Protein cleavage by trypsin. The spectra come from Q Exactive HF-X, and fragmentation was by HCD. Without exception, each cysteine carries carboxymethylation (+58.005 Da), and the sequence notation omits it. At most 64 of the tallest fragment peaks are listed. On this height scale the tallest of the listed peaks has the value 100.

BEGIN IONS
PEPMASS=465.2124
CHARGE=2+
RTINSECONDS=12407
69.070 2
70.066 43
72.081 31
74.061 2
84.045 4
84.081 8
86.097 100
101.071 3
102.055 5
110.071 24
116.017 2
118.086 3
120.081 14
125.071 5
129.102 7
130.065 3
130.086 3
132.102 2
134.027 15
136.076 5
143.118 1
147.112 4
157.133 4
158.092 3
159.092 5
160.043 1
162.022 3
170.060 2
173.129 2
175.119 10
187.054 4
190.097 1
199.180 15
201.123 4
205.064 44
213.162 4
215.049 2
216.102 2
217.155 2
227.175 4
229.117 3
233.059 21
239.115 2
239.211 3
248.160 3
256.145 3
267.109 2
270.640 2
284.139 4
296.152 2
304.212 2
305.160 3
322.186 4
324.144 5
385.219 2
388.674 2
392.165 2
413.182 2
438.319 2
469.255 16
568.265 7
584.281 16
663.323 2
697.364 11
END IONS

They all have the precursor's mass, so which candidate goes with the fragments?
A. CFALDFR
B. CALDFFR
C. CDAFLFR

Selected: B, CALDFFR.

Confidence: 99%
What each peak is: 86.097 (Imm-L/I); 120.081 (Imm-F); 134.027 (a1); 158.092 (y1-NH3); 175.119 (y1); 201.123 (int LD-CO); 205.064 (a2); 215.049 (b2-H2O); 229.117 (int LD); 233.059 (b2); 305.160 (y2-NH3); 322.186 (y2); 469.255 (y3); 584.281 (y4); 697.364 (y5)